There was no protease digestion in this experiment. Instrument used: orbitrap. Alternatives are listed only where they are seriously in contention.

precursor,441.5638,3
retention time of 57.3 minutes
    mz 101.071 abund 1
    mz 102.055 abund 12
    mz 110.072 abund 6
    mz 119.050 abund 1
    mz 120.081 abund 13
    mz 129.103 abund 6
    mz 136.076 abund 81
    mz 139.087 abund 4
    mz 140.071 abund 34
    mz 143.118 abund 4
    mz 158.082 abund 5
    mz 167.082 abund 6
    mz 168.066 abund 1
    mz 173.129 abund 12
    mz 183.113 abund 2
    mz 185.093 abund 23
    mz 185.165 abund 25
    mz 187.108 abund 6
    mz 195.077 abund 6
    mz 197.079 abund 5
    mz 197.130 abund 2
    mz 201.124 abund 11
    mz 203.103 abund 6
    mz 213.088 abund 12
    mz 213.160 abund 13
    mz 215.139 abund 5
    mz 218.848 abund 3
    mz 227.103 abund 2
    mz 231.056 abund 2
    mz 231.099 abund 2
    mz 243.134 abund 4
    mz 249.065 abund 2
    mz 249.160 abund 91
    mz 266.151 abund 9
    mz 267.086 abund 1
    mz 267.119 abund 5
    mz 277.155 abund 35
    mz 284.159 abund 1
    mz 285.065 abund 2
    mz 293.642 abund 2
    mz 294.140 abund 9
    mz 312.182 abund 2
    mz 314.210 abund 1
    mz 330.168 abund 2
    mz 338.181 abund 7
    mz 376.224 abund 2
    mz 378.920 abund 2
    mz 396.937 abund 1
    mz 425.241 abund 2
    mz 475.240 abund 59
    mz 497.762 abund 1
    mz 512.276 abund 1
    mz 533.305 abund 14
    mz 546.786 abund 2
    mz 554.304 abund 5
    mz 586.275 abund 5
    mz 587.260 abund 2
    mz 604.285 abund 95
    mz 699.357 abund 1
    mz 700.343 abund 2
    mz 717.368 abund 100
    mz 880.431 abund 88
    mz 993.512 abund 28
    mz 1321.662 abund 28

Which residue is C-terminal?
Tyrosine, i.e. Y.

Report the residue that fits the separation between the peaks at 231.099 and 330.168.
That is a gap of 99.069, so it matches valine (V) (residue mass 99.068).

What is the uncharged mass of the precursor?
1321.670 Da. Working: subtract the proton mass 1.00728 from the m/z, then multiply by 3.

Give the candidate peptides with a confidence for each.
* ETVLYIEHRY, 99%

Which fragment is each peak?
338.181 [y2+ +RY], 475.240 [y3+ +H], 604.285 [y4+ +E], 717.368 [y5+ +I], 880.431 [y6+ +Y], 993.512 [y7+ +L], 546.786 [y8++ +V], 231.099 [b2+ +ET], 330.168 [b3+ +V], 586.275 [y4-H2O+], 587.260 [y4-NH3+], 293.642 [y4-H2O++], 699.357 [y5-H2O+], 700.343 [y5-NH3+], 213.088 [b2-H2O+], 425.241 [b4-H2O+], 102.055 [a1+], 203.103 [a2+], 173.129 [int(TV-CO)], 183.113 [int(TV-H2O)], 185.165 [int(VL-CO)], 201.124 [int(TV)], 213.160 [int(VL)], 215.139 [int(IE-CO)], 243.134 [int(IE)], 249.160 [int(LY-CO)], 277.155 [int(LY)], 314.210 [int(TVL)], 376.224 [int(VLY)], 110.072 [imm H], 136.076 [imm Y]

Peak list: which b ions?
b2 and b3.

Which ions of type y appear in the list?
y2, y3, y4, y5, y6, y7 and y8.